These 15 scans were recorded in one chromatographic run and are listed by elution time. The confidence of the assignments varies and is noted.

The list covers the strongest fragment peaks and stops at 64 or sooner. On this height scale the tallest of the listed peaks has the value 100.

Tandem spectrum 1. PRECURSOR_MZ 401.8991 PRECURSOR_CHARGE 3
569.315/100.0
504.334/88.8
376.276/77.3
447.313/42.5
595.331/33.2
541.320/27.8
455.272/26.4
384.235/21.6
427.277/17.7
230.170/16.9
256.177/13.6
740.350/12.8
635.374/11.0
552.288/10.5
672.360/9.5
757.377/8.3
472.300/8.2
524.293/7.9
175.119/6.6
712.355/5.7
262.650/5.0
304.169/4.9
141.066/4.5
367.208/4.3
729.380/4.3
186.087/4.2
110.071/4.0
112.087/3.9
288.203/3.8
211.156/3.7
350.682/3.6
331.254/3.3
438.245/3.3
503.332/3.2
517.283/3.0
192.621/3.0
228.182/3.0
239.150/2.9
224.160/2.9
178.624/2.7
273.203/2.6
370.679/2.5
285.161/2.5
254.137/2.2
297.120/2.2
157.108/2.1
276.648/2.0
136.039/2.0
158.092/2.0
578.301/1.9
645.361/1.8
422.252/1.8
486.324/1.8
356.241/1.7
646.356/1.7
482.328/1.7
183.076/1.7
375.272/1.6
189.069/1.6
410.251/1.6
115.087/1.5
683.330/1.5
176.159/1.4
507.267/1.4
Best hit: RVQANMGAK[TMT6plex]
Match confidence: 0.99
Identified fragments:
- 569.315: b5
- 504.334: y3
- 376.276: y1
- 447.313: y2
- 541.320: a5
- 455.272: b4
- 384.235: b3
- 427.277: a4
- 230.170: intact tag
- 256.177: b2
- 740.350: b7-17
- 635.374: y4
- 552.288: b5-17
- 757.377: b7
- 524.293: y8(2+)
- 367.208: b3-17
- 729.380: a7
- 186.087: int AN
- 112.087: imm(R-17)
- 350.682: b6(2+)
- 438.245: b4-17
- 192.621: b3(2+)
- 228.182: a2
- 239.150: b2-17
- 224.160: y2(2+)
- 370.679: b7-17(2+)
- 285.161: b5(2+)
- 276.648: b5-17(2+)
- 158.092: int AN-28
- 486.324: y3-18
- 356.241: a3
- 189.069: int MG
- 683.330: b6-17

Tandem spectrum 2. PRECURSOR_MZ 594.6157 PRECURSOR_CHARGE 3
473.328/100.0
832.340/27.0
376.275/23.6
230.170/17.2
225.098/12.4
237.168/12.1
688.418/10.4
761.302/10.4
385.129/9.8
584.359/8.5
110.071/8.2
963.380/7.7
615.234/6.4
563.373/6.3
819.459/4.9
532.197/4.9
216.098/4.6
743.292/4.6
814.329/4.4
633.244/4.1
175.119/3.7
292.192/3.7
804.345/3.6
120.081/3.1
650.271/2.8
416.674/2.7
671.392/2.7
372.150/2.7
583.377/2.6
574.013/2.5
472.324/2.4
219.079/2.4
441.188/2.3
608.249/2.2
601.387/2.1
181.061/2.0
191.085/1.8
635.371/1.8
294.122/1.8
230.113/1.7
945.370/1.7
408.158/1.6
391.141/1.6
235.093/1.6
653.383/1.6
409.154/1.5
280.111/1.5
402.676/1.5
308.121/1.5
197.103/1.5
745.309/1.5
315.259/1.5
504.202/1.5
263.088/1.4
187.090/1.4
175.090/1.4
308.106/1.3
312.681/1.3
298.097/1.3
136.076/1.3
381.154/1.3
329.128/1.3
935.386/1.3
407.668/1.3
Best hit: SHC[Carbamidomethyl]FTQAMMSQPK[TMT6plex]
Match confidence: 0.99
Identified fragments:
- 473.328: y2
- 832.340: b7
- 376.275: y1
- 230.170: intact tag
- 225.098: b2
- 237.168: y2(2+)
- 688.418: y4
- 761.302: b6
- 385.129: b3
- 584.359: y3-17
- 110.071: imm(H)
- 963.380: b8
- 615.234: b5-18
- 819.459: y5
- 532.197: b4
- 216.098: int SQ
- 743.292: b6-18
- 814.329: b7-18
- 633.244: b5
- 804.345: a7
- 120.081: imm(F)
- 416.674: b7(2+)
- 671.392: y4-17
- 372.150: b6-18(2+)
- 583.377: y3-18
- 219.079: int MS
- 601.387: y3
- 191.085: int MS-28
- 230.113: int TQ
- 945.370: b8-18
- 408.158: b7-17(2+)
- 391.141: int C[Carbamidomethyl]FT-18
- 235.093: int MM-28
- 409.154: int C[Carbamidomethyl]FT
- 280.111: int C[Carbamidomethyl]F-28
- 308.121: b5-18(2+)
- 197.103: a2
- 504.202: a4
- 263.088: int MM
- 308.106: int C[Carbamidomethyl]F
- 298.097: int HC[Carbamidomethyl]
- 381.154: b6(2+)
- 935.386: a8
- 407.668: b7-18(2+)

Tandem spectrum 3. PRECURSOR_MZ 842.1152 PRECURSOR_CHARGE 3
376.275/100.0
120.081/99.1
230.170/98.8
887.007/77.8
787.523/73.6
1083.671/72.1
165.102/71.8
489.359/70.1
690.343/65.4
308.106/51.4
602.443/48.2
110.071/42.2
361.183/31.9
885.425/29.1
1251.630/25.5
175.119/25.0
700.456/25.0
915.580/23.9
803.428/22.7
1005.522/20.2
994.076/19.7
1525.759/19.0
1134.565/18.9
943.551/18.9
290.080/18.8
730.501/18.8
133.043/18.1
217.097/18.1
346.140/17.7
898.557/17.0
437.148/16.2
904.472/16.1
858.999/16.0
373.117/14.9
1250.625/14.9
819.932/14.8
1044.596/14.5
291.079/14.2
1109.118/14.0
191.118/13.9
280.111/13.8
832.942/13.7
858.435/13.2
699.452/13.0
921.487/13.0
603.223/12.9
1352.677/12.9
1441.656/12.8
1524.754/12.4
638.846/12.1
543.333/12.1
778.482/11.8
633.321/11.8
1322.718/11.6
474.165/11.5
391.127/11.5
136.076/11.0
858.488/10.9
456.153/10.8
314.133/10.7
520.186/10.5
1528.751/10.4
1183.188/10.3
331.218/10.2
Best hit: FC[Carbamidomethyl]ETTIGC[Carbamidomethyl]K[TMT6plex]DPAQGQLLK[TMT6plex]
Match confidence: 0.99
Identified fragments:
- 376.275: y1
- 120.081: imm(F)
- 230.170: intact tag
- 887.007: y12(2+)
- 787.523: y5
- 1083.671: y8
- 489.359: y2
- 690.343: int GC[Carbamidomethyl]K[TMT6plex]D
- 308.106: b2
- 602.443: y3
- 915.580: y6
- 994.076: y14(2+)
- 943.551: y13(2+)
- 290.080: int C[Carbamidomethyl]E
- 730.501: y4
- 133.043: imm(C(cam))
- 898.557: y6-17
- 437.148: b3
- 373.117: int C[Carbamidomethyl]ET-18
- 1044.596: y15(2+)
- 1109.118: y16(2+)
- 280.111: a2
- 1441.656: b10
- 778.482: y10(2+)
- 633.321: int C[Carbamidomethyl]K[TMT6plex]D
- 391.127: int C[Carbamidomethyl]ET
- 520.186: b4-18

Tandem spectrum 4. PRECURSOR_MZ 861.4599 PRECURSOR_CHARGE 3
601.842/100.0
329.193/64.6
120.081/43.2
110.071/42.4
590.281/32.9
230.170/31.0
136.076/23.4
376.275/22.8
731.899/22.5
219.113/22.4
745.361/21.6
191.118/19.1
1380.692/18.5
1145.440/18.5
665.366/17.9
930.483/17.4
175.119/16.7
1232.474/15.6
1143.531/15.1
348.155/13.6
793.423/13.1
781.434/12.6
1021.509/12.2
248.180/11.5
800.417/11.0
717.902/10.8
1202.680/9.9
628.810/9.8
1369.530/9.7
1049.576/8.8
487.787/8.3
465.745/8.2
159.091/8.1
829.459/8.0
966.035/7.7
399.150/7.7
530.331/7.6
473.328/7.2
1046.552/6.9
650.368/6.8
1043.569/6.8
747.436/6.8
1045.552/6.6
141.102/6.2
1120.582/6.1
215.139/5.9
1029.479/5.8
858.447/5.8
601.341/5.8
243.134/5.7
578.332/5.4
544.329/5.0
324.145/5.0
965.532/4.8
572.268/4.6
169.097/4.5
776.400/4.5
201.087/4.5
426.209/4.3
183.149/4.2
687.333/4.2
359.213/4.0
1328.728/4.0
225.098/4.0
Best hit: [TMT6plex]-ENK[TMT6plex]GSIDPYVYLPFGN[Deamidated]GPR
Match confidence: 0.95
Identified fragments:
- 601.842: b7(2+)
- 329.193: y3
- 120.081: imm(F)
- 230.170: intact tag
- 136.076: imm(Y)
- 731.899: b9(2+)
- 745.361: y7
- 1380.692: y12
- 175.119: y1
- 781.434: b10(2+)
- 1021.509: y9
- 1202.680: b7
- 487.787: b5(2+)
- 1046.552: y17-18(2+)
- 650.368: b8(2+)
- 1120.582: y10
- 858.447: y8
- 544.329: b6(2+)
- 426.209: y4-18
- 359.213: b1

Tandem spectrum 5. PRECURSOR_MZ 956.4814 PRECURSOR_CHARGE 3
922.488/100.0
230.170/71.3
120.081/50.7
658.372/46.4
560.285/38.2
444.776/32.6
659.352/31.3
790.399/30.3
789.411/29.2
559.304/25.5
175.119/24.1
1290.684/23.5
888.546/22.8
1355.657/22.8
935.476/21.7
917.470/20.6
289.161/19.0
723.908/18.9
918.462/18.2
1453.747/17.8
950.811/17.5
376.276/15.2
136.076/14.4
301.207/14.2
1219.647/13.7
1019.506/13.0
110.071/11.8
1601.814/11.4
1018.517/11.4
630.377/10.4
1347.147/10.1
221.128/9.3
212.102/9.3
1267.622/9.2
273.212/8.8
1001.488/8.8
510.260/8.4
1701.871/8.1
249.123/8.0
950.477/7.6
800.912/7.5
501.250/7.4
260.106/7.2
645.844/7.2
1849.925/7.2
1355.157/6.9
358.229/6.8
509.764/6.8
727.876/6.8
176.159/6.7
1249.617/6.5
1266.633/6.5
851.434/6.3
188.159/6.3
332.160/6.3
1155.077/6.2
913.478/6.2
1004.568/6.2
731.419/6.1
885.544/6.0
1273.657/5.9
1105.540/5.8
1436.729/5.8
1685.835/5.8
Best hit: [TMT6plex]-AGSNVMQ[Deamidated]TFTFYASEDK[TMT6plex]LENR
Match confidence: 0.70
Not ruled out: [TMT6plex]-AGSN[Deamidated]VMQTFTFYASEDK[TMT6plex]LENR (0.10)
The doubt is over which residue is modified.
Identified fragments (first sequence):
- 230.170: intact tag
- 120.081: imm(F)
- 658.372: b5
- 444.776: y5(2+)
- 789.411: b6
- 559.304: b4
- 175.119: y1
- 1290.684: y9
- 888.546: y5
- 289.161: y2
- 918.462: b7
- 1453.747: y10
- 950.811: precursor-17(3+)
- 136.076: imm(Y)
- 301.207: b1
- 1219.647: y8
- 1019.506: b8
- 630.377: a5
- 221.128: int TF-28
- 1267.622: b10
- 273.212: a1
- 1001.488: b8-18
- 1701.871: y12
- 249.123: int TF
- 950.477: precursor-18(3+)
- 800.912: y11(2+)
- 645.844: y9(2+)
- 358.229: b2
- 1249.617: b10-18
- 851.434: y12(2+)
- 1155.077: y17(2+)
- 1273.657: y9-17
- 1105.540: y16(2+)
- 1436.729: y10-17

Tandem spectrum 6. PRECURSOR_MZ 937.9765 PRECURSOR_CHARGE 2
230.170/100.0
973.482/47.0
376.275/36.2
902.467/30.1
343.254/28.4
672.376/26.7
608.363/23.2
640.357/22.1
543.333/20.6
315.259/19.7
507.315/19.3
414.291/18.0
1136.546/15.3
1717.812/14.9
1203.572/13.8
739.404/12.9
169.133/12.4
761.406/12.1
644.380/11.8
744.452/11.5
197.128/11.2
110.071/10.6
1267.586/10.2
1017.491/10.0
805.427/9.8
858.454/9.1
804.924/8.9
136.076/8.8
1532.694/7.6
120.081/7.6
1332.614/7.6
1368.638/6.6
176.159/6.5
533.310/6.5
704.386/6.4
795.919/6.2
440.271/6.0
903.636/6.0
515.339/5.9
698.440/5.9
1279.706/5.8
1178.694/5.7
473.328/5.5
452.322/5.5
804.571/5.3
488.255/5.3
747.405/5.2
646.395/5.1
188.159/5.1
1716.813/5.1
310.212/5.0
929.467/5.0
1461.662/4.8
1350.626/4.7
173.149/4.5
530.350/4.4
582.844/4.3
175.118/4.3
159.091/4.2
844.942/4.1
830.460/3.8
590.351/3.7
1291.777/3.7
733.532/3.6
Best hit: [TMT6plex]-LAEEWDYMTMK[TMT6plex]
Match confidence: 0.99
Identified fragments:
- 230.170: intact tag
- 973.482: b6
- 376.275: y1
- 902.467: y5
- 343.254: b1
- 672.376: b4
- 608.363: y3
- 543.333: b3
- 315.259: a1
- 507.315: y2
- 414.291: b2
- 1136.546: b7
- 1203.572: y7
- 739.404: y4
- 644.380: a4
- 1267.586: b8
- 1017.491: y6
- 858.454: b5
- 136.076: imm(Y)
- 1532.694: y10
- 1332.614: y8
- 1368.638: b9
- 515.339: a3
- 929.467: precursor-17(2+)
- 1461.662: y9
- 1350.626: b9-18
- 159.091: imm(W)
- 830.460: a5
- 590.351: y3-18

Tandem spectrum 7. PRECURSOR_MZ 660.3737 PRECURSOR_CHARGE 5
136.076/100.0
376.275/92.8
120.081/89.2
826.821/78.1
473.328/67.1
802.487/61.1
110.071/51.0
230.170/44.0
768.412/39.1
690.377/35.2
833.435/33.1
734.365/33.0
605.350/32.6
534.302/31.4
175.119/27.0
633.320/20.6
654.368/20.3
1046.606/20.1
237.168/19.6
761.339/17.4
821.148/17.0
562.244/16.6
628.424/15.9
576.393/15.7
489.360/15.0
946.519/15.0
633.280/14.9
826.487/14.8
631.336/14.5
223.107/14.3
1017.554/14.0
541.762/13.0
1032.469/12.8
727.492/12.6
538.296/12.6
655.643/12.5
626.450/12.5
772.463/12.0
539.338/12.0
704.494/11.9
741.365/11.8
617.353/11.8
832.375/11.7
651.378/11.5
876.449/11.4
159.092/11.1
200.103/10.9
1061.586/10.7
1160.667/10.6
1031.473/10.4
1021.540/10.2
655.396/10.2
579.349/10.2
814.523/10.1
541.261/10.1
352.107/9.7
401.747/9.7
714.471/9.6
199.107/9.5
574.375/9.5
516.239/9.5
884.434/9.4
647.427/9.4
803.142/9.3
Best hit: [TMT6plex]-DFIYVSQDPK[TMT6plex]DQLLLGPTYATPK[TMT6plex] as its M+1 isotope
Match confidence: 0.60
Identified fragments:
- 136.076: imm(Y)
- 376.275: y1
- 120.081: imm(F)
- 473.328: y2
- 230.170: intact tag
- 768.412: b4
- 605.350: b3
- 237.168: y2(2+)
- 574.375: y3

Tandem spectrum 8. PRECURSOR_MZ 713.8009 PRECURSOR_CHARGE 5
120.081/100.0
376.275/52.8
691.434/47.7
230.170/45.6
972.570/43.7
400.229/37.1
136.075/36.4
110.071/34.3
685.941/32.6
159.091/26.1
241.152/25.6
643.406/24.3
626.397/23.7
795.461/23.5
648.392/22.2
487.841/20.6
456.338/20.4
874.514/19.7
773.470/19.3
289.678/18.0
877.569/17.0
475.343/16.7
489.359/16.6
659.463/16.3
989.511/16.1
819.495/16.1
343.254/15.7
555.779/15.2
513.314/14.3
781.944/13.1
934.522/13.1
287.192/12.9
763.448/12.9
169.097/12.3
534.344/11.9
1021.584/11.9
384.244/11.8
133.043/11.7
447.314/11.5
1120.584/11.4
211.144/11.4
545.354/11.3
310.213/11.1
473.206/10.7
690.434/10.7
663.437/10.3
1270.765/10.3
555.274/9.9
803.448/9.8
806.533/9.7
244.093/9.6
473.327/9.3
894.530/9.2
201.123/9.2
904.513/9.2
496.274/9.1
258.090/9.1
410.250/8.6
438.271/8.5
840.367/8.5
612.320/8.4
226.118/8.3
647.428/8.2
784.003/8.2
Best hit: [TMT6plex]-VVGYFVSGC[Carbamidomethyl]DPTIM[Oxidation]GIGPVPAIN[Deamidated]GALK[TMT6plex]K[TMT6plex]
Match confidence: 0.85
Identified fragments:
- 120.081: imm(F)
- 376.275: y1
- 230.170: intact tag
- 136.075: imm(Y)
- 685.941: y9(2+)
- 795.461: b5
- 648.392: b4
- 487.841: y5(2+)
- 133.043: imm(C(cam))
- 545.354: y6(2+)
- 244.093: int N[Deamidated]GA
- 894.530: b6
- 784.003: y11(2+)

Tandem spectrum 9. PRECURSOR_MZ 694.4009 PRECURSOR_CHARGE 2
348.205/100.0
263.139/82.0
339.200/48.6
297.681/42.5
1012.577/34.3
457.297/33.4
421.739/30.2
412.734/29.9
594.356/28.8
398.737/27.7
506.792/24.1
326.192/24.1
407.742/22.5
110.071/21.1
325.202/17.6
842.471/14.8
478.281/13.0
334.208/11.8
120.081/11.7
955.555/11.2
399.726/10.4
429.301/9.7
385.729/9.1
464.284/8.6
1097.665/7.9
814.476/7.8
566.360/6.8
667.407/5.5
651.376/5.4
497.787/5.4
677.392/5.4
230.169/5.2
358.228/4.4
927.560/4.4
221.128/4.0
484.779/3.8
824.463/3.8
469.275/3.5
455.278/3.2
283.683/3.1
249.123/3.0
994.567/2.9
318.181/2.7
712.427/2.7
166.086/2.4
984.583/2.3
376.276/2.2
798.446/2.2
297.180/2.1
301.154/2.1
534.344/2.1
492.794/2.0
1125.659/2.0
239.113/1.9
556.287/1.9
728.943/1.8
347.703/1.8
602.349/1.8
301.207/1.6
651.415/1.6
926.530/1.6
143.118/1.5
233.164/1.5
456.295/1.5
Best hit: [TMT6plex]-AGVHTFLGIPF
Match confidence: 0.99
Identified fragments:
- 348.205: b5(2+)
- 263.139: y2
- 339.200: b5-18(2+)
- 1012.577: b8
- 457.297: b3
- 421.739: b6(2+)
- 412.734: b6-18(2+)
- 594.356: b4
- 506.792: b8(2+)
- 110.071: imm(H)
- 842.471: b6
- 478.281: b7(2+)
- 120.081: imm(F)
- 955.555: b7
- 429.301: a3
- 1097.665: a9
- 814.476: a6
- 566.360: a4
- 497.787: b8-18(2+)
- 677.392: b5-18
- 230.169: intact tag
- 358.228: b2
- 927.560: a7
- 221.128: int TF-28
- 824.463: b6-18
- 469.275: b7-18(2+)
- 249.123: int TF
- 994.567: b8-18
- 318.181: int FLG
- 166.086: y1
- 984.583: a8
- 1125.659: b9
- 239.113: int HT
- 301.207: b1

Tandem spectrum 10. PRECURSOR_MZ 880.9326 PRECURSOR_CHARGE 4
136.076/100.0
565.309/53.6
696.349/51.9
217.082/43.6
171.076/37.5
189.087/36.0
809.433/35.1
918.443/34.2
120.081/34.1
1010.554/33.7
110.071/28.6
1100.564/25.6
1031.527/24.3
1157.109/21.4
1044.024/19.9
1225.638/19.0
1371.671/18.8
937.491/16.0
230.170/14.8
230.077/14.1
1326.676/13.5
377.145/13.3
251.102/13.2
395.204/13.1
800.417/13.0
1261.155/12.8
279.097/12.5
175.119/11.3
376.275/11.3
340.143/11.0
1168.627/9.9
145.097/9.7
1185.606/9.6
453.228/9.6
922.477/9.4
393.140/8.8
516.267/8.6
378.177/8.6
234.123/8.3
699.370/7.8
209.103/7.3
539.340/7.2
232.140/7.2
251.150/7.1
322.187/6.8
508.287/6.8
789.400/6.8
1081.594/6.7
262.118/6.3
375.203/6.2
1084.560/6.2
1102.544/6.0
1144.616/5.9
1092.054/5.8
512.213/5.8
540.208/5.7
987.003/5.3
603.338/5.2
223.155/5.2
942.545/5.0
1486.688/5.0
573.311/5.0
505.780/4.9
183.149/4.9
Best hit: TDYDNFLMAHLINEK[TMT6plex]DGETFQLMGLYGR
Match confidence: 0.99
Identified fragments:
- 136.076: imm(Y)
- 565.309: y5
- 696.349: y6
- 217.082: b2
- 189.087: a2
- 809.433: y7
- 120.081: imm(F)
- 110.071: imm(H)
- 1100.564: y17(2+)
- 1157.109: y18(2+)
- 1044.024: y16(2+)
- 1225.638: y19(2+)
- 1371.671: y12
- 937.491: y8
- 230.170: intact tag
- 230.077: int DN
- 1326.676: y21(2+)
- 377.145: int DNF
- 251.102: int DY-28
- 395.204: y3
- 1261.155: y20(2+)
- 279.097: int DY
- 175.119: y1
- 340.143: int MAH
- 1185.606: y10
- 453.228: int LMAH
- 922.477: y14(2+)
- 393.140: int YDN
- 378.177: y3-17
- 234.123: int NF-28
- 209.103: int AH
- 232.140: y2
- 251.150: int HL
- 322.187: int AHL
- 508.287: y4
- 262.118: int NF
- 375.203: int NFL
- 1084.560: y9
- 1092.054: y17-17(2+)
- 540.208: int YDNF
- 987.003: y15(2+)
- 223.155: int HL-28
- 1486.688: y13

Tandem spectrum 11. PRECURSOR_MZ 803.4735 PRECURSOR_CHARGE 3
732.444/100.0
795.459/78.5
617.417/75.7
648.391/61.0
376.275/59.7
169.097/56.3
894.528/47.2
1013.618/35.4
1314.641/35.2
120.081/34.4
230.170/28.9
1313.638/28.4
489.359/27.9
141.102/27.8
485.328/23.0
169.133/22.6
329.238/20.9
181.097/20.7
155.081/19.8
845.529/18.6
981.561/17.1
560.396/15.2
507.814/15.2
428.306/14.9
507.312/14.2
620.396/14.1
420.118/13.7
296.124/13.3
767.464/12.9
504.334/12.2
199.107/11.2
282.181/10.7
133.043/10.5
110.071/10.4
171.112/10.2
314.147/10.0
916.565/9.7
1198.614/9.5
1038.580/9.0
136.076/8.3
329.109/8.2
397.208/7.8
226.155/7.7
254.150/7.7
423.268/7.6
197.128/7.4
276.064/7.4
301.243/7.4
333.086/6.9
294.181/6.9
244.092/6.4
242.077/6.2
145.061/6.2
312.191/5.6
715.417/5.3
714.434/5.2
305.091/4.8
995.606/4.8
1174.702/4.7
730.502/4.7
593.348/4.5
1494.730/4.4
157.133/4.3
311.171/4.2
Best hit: NAQVAQSPVLLLGGAASTLLQK[TMT6plex]
Match confidence: 0.85
Identified fragments:
- 617.417: y3
- 376.275: y1
- 230.170: intact tag
- 504.334: y2
- 314.147: b3
- 1174.702: y10
- 730.502: y4

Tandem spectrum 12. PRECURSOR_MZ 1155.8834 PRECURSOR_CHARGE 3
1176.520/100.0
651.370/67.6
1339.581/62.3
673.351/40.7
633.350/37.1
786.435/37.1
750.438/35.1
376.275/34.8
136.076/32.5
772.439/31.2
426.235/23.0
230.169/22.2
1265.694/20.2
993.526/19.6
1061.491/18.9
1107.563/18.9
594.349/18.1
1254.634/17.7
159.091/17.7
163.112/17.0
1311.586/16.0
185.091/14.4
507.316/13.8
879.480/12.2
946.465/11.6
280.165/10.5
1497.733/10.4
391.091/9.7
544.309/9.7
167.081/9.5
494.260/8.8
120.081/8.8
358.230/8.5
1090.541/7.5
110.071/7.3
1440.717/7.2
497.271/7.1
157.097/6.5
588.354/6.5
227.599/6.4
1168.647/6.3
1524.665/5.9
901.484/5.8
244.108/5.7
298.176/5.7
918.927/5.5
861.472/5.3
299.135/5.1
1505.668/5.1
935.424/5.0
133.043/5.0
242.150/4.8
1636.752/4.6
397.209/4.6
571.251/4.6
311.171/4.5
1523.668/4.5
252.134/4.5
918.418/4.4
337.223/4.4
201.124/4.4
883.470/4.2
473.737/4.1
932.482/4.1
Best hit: [TMT6plex]-QWEIC[Carbamidomethyl]DDYPSLQAMGWFNNEVGSMK[TMT6plex] as its M+2 isotope
Match confidence: 0.99
Identified fragments:
- 1176.520: b7
- 651.370: y4
- 1339.581: b8
- 673.351: b3
- 786.435: b4
- 750.438: y5
- 376.275: y1
- 136.076: imm(Y)
- 426.235: int PSLQ
- 230.169: intact tag
- 993.526: y7
- 1061.491: b6
- 1107.563: y8
- 594.349: y3
- 1254.634: y9
- 159.091: imm(W)
- 1311.586: a8
- 185.091: int PS
- 507.316: y2
- 879.480: y6
- 946.465: b5
- 280.165: int PSL-18
- 1497.733: y11
- 391.091: int C[Carbamidomethyl]DD
- 544.309: b2
- 167.081: int PS-18
- 120.081: imm(F)
- 358.230: b1
- 1090.541: y8-17
- 1440.717: y10
- 497.271: int PSLQA
- 157.097: int VG
- 1524.665: b10 M+1
- 244.108: int GW
- 298.176: int PSL
- 861.472: y6-18
- 1505.668: b10-18
- 133.043: imm(C(cam))
- 242.150: int LQ
- 1636.752: b11
- 1523.668: b10
- 201.124: int SL

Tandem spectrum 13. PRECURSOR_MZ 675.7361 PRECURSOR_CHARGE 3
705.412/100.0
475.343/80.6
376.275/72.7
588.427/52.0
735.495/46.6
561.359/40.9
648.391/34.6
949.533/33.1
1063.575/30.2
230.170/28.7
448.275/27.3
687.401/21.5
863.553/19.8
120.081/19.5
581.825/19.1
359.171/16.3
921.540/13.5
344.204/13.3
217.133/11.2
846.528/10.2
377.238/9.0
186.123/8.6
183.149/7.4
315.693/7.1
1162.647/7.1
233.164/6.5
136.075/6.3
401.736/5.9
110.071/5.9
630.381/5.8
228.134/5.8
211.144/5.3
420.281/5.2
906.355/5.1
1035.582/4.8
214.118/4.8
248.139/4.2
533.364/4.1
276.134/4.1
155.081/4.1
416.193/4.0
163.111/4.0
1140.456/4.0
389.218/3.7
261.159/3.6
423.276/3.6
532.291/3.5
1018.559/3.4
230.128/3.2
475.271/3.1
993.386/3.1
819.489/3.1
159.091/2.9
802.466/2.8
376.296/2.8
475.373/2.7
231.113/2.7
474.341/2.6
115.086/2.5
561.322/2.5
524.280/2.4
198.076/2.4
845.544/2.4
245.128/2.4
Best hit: [TMT6plex]-FAISGPFNVQFLVK[TMT6plex]
Match confidence: 0.99
Identified fragments:
- 705.412: b5
- 475.343: y2
- 376.275: y1
- 588.427: y3
- 735.495: y4
- 561.359: b3
- 648.391: b4
- 949.533: b7
- 1063.575: b8
- 230.170: intact tag
- 448.275: b2
- 687.401: b5-18
- 863.553: y5
- 120.081: imm(F)
- 359.171: int PFN
- 921.540: a7
- 217.133: int PF-28
- 846.528: y5-17
- 377.238: b1
- 186.123: int NV-28
- 1162.647: b9
- 233.164: int FL-28
- 630.381: b4-18
- 228.134: int VQ
- 420.281: a2
- 1035.582: a8
- 214.118: int NV
- 248.139: int QF-28
- 533.364: a3
- 276.134: int QF
- 155.081: int GP
- 416.193: int GPFN
- 389.218: int QFL
- 261.159: int FL
- 802.466: b6
- 245.128: int PF

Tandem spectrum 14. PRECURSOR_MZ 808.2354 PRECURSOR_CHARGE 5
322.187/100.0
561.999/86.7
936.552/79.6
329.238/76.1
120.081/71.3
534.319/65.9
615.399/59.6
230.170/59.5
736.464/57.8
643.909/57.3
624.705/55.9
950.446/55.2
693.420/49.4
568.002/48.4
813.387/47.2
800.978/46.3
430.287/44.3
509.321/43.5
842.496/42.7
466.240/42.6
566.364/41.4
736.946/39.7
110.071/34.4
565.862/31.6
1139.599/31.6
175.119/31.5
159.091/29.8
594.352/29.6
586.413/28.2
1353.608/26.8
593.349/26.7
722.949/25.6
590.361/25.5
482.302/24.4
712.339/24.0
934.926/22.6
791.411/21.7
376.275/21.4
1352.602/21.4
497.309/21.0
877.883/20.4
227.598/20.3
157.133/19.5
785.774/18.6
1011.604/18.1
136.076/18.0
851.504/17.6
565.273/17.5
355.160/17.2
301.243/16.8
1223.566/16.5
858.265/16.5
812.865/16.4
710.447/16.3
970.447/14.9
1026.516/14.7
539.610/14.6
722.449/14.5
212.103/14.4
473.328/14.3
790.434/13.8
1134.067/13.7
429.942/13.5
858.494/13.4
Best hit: [TMT6plex]-K[TMT6plex]GHVHLVGWQTLGIIAIMDGVEC[Carbamidomethyl]IHTFGADFR as its M+1 isotope
Match confidence: 0.99
Identified fragments:
- 322.187: y2
- 936.552: b13(2+)
- 120.081: imm(F)
- 534.319: b10(3+)
- 615.399: b7(2+)
- 230.170: intact tag
- 643.909: b8(2+)
- 624.705: b13(3+)
- 950.446: y8
- 568.002: b11(3+)
- 813.387: y7
- 800.978: b10(2+)
- 509.321: b5(2+)
- 842.496: b11-18(2+)
- 566.364: b6(2+) M+1
- 736.946: b9(2+)
- 110.071: imm(H)
- 565.862: b6(2+)
- 175.119: y1
- 159.091: imm(W)
- 1353.608: y11 M+1
- 712.339: y6
- 1352.602: y11
- 877.883: y15(2+)
- 851.504: b11(2+)
- 565.273: y5
- 1223.566: y10

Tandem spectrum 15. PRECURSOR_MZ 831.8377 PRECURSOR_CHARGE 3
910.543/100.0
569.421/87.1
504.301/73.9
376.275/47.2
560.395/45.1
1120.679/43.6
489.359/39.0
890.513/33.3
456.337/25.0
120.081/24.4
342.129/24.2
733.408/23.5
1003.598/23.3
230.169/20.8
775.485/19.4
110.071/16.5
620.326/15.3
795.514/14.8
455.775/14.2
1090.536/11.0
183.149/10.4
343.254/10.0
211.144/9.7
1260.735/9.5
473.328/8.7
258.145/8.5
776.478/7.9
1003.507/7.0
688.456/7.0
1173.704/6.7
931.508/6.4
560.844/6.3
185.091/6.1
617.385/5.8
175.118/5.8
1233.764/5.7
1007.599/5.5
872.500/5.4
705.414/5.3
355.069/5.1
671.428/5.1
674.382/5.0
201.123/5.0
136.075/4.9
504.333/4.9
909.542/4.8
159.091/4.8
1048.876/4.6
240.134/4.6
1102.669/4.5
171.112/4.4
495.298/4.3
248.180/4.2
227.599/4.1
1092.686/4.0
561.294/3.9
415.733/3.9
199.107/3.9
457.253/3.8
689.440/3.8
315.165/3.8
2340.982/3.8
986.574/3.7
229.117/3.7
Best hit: [TMT6plex]-LLLPEDPLISGLLN[Deamidated]SQALK[TMT6plex]
Match confidence: 0.98
Identified fragments:
- 910.543: b6
- 569.421: b3
- 376.275: y1
- 560.395: y3
- 1120.679: b8
- 489.359: y2
- 890.513: y6
- 456.337: b2
- 342.129: int PED
- 1003.598: y7
- 230.169: intact tag
- 775.485: y5
- 795.514: b5
- 183.149: int LP-28
- 343.254: b1
- 211.144: int LP
- 1260.735: y10
- 258.145: int ISG
- 688.456: y4
- 1173.704: y9
- 1233.764: b9
- 1007.599: b7
- 872.500: y6-18
- 671.428: y4-17
- 201.123: int IS
- 240.134: int ISG-18
- 1102.669: b8-18
- 171.112: int GL
- 1092.686: a8
- 986.574: y7-17
- 229.117: int LN[Deamidated]

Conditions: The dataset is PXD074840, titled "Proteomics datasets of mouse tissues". Taxon: Mus musculus. Recorded for this sample: strain: C57BL/6N; sex: male and female mixed in TMT set. Proteolysis: trypsin. Fragmentation by HCD; spectra measured on Orbitrap Exploris 240.